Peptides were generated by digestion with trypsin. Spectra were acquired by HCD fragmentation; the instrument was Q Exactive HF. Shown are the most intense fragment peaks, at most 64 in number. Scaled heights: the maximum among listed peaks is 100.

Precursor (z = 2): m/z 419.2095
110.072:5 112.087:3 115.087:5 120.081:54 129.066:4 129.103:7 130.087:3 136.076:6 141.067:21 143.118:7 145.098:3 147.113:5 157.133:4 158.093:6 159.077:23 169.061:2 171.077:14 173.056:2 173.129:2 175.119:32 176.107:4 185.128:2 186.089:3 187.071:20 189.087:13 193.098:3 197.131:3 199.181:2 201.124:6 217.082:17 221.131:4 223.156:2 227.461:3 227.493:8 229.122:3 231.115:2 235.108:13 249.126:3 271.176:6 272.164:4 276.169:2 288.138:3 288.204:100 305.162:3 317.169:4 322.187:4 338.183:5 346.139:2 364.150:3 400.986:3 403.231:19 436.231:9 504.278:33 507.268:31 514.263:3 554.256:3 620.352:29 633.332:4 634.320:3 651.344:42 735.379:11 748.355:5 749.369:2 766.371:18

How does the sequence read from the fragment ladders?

The 2+ precursor ion, m/z 419.2095, has neutral mass 836.404 Da.

Start at 19.018 (water plus a proton) and follow the y series from the C-terminus:
y1 175.119: +156.101 = R
y2 288.204: +113.085 = L/I
y3 403.231: +115.027 = D
y4 504.278: +101.047 = T
y5 651.344: +147.066 = F
y6 766.371: +115.027 = D
Remaining mass between the last y ion and MH+: 71.04 = A

The peptide in the match is ADFTDIR, at 836.403 Da by calculation. The mass differences alone cannot distinguish L from I.

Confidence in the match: confident, 99%
What each peak is: 112.09 (immonium R-NH3), 120.08 (immonium F), 158.09 (y1-NH3), 159.08 (a2), 169.06 (b2-H2O), 175.12 (y1), 187.07 (b2), 189.09 (int TD-CO), 217.08 (int TD), 271.18 (y2-NH3), 288.20 (y2), 317.17 (y5-H2O++), 346.14 (int DFT-H2O), 364.15 (int DFT), 403.23 (y3), 504.28 (y4), 633.33 (y5-H2O), 634.32 (y5-NH3), 651.34 (y5), 748.36 (y6-H2O), 766.37 (y6)